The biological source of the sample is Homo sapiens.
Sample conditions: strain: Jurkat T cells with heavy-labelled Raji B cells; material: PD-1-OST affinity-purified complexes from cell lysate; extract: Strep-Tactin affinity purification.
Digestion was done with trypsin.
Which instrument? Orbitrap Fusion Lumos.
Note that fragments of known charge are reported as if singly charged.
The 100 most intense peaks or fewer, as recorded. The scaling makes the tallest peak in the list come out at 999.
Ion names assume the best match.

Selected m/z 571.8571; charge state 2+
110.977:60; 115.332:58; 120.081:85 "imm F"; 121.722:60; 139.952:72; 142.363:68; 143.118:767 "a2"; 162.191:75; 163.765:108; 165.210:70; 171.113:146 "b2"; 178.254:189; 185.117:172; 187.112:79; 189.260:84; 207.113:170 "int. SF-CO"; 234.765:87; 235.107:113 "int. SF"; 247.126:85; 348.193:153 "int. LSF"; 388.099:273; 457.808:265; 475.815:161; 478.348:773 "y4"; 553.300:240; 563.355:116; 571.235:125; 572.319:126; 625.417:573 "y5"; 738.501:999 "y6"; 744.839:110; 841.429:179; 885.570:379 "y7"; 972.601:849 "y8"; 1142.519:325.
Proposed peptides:
1. GLSFLFPLLK[Label:13C(6)15N(2)] | very strong, 99%
Mods: a heavy SILAC label on K10
Molecular formula: C52[13C]6H91N9[15N]2O12
Calculated monoisotopic mass: 1141.6991 Da
Error: +0.5 ppm
Share of listed intensity explained: 61%
Bond coverage: 5 of 9
From protein: Eukaryotic translation initiation factor 4 gamma 2 (EIF4G2, P78344)
Position in protein: 723-732
Species: Homo sapiens